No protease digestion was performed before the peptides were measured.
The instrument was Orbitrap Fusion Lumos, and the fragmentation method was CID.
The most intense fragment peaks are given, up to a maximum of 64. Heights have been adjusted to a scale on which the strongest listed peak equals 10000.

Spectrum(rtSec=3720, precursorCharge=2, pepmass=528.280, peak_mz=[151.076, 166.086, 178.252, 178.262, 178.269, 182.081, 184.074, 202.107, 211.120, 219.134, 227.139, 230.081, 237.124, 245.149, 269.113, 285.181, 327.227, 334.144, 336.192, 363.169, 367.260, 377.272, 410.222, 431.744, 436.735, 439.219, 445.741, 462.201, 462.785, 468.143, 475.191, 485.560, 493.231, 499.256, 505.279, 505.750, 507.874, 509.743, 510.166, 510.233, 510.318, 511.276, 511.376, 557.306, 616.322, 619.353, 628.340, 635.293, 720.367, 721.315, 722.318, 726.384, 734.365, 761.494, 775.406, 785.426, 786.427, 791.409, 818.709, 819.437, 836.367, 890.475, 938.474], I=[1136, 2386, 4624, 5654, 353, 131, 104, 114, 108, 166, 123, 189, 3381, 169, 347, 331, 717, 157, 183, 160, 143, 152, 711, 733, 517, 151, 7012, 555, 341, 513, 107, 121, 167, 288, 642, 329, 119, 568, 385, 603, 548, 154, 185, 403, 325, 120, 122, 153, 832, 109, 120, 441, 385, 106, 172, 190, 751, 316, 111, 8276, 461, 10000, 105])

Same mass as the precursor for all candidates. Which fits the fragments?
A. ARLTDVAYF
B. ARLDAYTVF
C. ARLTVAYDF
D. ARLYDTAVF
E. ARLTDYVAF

(E)

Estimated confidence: 98%
Ions assigned: 166.086: y1, 211.120: b2-NH3, 237.124: y2, 336.192: y3, 410.222: b7 2+, 436.735: b8-H2O 2+, 445.741: b8 2+, 493.231: internal-LTDY, 499.256: y4, 557.306: b5, 720.367: b6, 819.437: b7, 890.475: b8